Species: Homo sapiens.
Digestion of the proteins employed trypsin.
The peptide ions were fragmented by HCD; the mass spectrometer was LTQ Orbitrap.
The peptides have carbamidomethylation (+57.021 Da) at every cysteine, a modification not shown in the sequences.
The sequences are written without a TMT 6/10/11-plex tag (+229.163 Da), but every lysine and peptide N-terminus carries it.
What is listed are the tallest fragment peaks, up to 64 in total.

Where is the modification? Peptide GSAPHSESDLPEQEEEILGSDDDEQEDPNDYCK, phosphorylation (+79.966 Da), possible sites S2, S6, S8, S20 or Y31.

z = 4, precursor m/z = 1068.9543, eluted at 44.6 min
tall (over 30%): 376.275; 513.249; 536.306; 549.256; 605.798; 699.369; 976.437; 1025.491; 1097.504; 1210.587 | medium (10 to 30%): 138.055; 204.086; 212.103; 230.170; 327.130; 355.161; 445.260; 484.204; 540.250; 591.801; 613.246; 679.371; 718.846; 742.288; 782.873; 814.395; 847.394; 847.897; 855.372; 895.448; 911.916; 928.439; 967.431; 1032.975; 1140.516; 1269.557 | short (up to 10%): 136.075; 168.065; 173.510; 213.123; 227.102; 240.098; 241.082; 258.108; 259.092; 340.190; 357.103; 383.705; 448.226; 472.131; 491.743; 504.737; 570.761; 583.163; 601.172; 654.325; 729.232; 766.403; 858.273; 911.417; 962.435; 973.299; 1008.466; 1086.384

The modification is assigned to S20: GSAPHSESDLPEQEEEILGS(+79.97)DDDEQEDPNDYCK. The signal assigned to y6(2+) at 513.249, y3 at 699.369 and y6 at 1025.491 is compatible with S20 and not with Y31. Ion(s) b9(2+) at 549.256, b16(2+) at 976.437 and b10 at 1210.587: match for S20, no match for S8. b9(2+) at 549.256, b16(2+) at 976.437 and b10 at 1210.587: consistent with S20, not with S6.

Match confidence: very high, 99%
Peak annotations: Imm-Y (136.075) | int. PN (212.103) | int. PE (227.102) | cleaved tag (230.170) | int. EQ-H2O (240.098) | int. EE-H2O (241.082) | int. EQ (258.108) | int. EE (259.092) | int. DPN (327.130) | b5(2+) (340.190) | int. PEQ (355.161) | y1 (376.275) | b6(2+) (383.705) | b3 (445.260) | b7(2+) (448.226) | int. PEQE (484.204) | b8(2+) (491.743) | y6-NH3(2+) (504.737) | y6(2+) (513.249) | y2 (536.306) | b9-H2O(2+) (540.250) | b9(2+) (549.256) | y7(2+) (570.761) | b10(2+) (605.798) | int. PEQEE (613.246) | b11(2+) (654.325) | b5 (679.371) | y3 (699.369) | b12(2+) (718.846) | int. PEQEEE (742.288) | b6 (766.403) | b13(2+) (782.873) | y4 (814.395) | b14(2+) (847.394) | b14(2+) isotope (847.897) | b7 (895.448) | y5-NH3 (911.417) | b15(2+) (911.916) | y5 (928.439) | b16-H2O(2+) (967.431) | b16(2+) (976.437) | y6-NH3 (1008.466) | y6 (1025.491) | b17(2+) (1032.975) | b9 (1097.504) | y7 (1140.516) | b10 (1210.587) | y8 (1269.557)